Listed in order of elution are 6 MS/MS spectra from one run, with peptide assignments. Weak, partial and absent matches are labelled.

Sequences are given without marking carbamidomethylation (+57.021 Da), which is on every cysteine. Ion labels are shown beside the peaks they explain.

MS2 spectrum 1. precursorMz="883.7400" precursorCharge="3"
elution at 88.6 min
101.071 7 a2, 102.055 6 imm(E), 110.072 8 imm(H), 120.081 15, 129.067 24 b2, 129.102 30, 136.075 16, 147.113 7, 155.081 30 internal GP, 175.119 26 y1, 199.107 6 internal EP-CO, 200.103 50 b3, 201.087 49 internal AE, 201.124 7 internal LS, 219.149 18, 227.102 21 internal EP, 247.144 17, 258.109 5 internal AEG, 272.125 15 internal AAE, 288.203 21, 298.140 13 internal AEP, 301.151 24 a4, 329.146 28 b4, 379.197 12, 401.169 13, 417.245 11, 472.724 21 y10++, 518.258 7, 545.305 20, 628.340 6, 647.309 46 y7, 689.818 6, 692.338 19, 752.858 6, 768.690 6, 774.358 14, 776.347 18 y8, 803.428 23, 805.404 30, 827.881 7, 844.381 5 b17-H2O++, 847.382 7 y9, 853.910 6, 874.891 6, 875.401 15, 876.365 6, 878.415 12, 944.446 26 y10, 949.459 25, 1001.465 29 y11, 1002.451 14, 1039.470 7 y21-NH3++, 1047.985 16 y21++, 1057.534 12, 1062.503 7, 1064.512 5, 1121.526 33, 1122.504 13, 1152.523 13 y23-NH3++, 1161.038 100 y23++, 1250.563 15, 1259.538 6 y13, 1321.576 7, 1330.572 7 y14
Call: GAAEPEAQLSN(deam)HLAEEGPAEGSGEAAR [possible] or GAAEPEAQ(deam)LSNHLAEEGPAEGSGEAAR [unlikely]
Protein's organism: Homo sapiens | Neutral mass: 2648.198 Da

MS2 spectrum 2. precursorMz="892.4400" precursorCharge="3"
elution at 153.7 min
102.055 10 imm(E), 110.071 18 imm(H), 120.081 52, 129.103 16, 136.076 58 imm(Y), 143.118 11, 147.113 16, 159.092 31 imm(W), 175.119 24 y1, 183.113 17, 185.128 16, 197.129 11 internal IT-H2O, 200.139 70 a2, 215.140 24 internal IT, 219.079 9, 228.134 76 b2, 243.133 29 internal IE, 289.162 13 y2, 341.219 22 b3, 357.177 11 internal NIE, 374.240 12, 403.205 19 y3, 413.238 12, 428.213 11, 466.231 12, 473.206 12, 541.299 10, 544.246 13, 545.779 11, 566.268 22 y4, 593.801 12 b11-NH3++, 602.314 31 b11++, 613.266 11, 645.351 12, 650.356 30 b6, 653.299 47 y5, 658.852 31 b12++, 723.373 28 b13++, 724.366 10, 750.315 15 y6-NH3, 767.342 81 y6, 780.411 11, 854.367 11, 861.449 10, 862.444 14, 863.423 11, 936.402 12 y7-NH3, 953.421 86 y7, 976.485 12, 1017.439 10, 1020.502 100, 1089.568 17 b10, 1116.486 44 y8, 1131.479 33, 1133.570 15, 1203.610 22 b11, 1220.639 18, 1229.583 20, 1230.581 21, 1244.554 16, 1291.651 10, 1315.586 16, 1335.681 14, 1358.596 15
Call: NIITHAPNLDNIELYWNSYNNR picked at isotope +1 [probable]
Matched intensity: 59% | Cleavages seen: 15 of 21 | Protein's organism: Homo sapiens | Neutral mass: 2674.298 Da (M+1 peak)

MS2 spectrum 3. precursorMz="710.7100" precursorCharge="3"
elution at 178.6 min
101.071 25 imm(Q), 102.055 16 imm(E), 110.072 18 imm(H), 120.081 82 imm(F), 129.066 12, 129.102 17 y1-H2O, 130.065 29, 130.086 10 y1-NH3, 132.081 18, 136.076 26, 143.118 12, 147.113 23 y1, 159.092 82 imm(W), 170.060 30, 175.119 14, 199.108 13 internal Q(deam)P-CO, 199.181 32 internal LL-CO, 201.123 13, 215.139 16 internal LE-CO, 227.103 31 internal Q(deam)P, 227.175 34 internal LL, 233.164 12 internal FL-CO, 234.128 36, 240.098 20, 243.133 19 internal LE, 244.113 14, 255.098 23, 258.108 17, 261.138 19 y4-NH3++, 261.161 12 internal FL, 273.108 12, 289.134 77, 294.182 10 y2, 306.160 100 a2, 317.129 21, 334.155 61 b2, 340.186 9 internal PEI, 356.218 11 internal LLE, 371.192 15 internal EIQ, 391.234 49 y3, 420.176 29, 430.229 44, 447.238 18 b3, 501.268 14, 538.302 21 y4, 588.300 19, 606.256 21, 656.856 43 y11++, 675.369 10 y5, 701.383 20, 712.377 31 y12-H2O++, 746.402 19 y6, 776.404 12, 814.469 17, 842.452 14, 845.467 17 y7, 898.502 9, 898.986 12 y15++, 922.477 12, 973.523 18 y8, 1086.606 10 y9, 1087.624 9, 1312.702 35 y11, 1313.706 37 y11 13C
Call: WFLLEQ(deam)PEIQVAHFPFK [likely] or WFLLEQPEIQVAHFPFK picked at isotope +1 [unlikely]
Protein's organism: Homo sapiens | Neutral mass: 2129.108 Da

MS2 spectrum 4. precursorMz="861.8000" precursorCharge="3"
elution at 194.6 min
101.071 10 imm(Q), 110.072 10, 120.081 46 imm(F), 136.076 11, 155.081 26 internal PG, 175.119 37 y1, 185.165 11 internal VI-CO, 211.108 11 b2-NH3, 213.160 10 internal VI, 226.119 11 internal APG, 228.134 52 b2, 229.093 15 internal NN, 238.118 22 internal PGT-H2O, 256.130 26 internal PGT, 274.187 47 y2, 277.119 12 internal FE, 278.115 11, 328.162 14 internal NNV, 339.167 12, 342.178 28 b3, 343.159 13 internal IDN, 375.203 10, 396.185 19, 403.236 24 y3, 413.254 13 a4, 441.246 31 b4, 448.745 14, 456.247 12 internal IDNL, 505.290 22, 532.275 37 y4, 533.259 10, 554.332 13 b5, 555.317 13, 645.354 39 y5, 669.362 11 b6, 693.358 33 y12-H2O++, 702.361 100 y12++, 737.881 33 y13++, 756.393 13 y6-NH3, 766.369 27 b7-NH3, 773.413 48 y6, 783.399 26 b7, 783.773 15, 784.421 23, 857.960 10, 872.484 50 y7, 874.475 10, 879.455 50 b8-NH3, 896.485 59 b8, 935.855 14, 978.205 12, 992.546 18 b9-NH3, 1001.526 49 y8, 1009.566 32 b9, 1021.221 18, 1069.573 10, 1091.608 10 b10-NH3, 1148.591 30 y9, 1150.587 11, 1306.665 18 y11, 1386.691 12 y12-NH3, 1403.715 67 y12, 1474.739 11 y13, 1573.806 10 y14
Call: INNVIDNLIVAPGTFEVQIEEVR picked at isotope +1 [probable]
Matched intensity: 83% | Cleavages seen: 20 of 22 | Protein's organism: Homo sapiens | Neutral mass: 2582.378 Da (M+1 peak)

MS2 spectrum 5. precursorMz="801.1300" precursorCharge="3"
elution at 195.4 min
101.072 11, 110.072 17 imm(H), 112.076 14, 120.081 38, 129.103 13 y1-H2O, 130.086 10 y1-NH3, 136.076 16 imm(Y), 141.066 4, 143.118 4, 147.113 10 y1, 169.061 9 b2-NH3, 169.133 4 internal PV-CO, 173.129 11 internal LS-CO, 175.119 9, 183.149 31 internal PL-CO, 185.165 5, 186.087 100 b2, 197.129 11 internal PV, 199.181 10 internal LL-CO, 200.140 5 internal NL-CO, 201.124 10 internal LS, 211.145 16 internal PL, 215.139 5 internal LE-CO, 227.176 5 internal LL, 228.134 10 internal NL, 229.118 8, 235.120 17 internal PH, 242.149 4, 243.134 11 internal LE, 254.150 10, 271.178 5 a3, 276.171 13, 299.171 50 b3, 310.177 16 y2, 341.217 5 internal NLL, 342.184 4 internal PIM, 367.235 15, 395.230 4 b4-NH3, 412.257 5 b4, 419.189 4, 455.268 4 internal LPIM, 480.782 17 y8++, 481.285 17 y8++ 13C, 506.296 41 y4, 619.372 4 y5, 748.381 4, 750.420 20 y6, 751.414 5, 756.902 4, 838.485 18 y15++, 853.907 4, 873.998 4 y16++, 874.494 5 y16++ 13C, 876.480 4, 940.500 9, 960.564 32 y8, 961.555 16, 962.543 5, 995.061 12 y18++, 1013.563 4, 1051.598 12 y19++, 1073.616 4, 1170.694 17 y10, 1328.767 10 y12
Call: ANLLEIAPHLSAPLPIMLPVYK picked at isotope +1 [probable]
Matched intensity: 76% | Cleavages seen: 13 of 21 | Protein's organism: Homo sapiens | Neutral mass: 2400.368 Da (M+1 peak)

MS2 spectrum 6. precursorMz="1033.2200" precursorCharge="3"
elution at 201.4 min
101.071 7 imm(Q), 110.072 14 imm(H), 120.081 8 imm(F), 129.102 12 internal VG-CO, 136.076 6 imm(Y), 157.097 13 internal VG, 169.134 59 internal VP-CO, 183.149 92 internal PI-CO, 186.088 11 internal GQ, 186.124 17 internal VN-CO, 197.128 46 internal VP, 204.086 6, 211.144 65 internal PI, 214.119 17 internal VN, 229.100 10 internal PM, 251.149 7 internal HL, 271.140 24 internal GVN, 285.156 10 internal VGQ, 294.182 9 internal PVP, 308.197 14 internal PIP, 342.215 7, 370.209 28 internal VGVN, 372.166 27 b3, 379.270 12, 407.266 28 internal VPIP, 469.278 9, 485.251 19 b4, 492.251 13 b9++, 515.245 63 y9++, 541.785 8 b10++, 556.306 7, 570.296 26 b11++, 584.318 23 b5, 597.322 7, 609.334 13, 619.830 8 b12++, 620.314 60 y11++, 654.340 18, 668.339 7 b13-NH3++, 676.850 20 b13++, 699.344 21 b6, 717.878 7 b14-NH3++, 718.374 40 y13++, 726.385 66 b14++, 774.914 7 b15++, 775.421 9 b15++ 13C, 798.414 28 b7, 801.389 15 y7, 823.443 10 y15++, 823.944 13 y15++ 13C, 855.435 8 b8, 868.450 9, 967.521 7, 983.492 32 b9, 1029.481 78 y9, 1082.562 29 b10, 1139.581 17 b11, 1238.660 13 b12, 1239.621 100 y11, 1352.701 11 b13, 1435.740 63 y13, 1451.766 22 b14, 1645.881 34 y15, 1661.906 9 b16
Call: YAHLVDVGQVGVNVPIPVPLPMFSFTGSR picked at isotope +1 [probable]
Matched intensity: 94% | Cleavages seen: 17 of 28 | Protein's organism: Homo sapiens | Neutral mass: 3096.638 Da (M+1 peak)

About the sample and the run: Source species: Homo sapiens. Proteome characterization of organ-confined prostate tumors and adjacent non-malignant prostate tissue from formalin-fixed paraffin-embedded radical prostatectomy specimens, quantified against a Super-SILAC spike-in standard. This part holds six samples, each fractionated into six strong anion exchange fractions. The sample: material: prostate tissue, FFPE radical prostatectomy; method: Super-SILAC spike-in standard, Q Exactive; extract: whole cell protein extract, FASP digest, SAX fractionation. Protein cleavage by trypsin. MS2 fragmentation method: HCD.